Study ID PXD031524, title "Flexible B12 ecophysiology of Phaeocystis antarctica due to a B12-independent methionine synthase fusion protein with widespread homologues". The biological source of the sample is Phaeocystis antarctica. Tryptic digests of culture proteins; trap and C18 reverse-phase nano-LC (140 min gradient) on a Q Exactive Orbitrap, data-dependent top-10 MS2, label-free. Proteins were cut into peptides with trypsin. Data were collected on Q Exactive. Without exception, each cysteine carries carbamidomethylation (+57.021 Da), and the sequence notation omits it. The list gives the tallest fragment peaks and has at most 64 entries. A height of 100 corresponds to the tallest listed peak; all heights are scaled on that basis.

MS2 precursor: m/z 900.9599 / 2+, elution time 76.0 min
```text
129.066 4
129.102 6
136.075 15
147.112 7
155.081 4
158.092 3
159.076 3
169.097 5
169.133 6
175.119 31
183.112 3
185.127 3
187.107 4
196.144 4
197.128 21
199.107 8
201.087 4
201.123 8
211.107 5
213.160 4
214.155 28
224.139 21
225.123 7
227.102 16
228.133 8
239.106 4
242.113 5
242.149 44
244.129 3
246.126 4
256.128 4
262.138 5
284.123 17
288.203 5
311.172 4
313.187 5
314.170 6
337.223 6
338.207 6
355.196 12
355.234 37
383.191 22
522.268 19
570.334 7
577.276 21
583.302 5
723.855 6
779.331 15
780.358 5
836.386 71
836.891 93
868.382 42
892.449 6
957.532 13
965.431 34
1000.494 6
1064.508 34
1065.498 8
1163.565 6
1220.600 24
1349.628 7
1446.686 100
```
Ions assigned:
mz,ion
158.092,y1-NH3
169.097,int VS-H2O
175.119,y1
187.107,int VS
199.107,int PE-CO
214.155,a2
224.139,b2-H2O
225.123,b2-NH3
227.102,int PE
242.149,b2
284.123,int PEG
288.203,y2
337.223,b3-H2O
338.207,b3-NH3
355.234,b3
383.191,int PEGV
577.276,y4
723.855,y13++
779.331,y6
892.449,p-NH3++
965.431,y8
1064.508,y9
1163.565,y10
1220.600,y11
1349.628,y12
1446.686,y13
Top hit: QLLPEGVVSVSDCELR [secure]
PTMs: only the fixed ones | Bond coverage: 11 of 15 | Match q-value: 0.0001 | From protein: indole-3-glycerol-phosphate synthase (PANT1444_LOCUS21489, A0A7S0NGD6) | Protein positions: 289-304 | Neutral mass: 1799.905 Da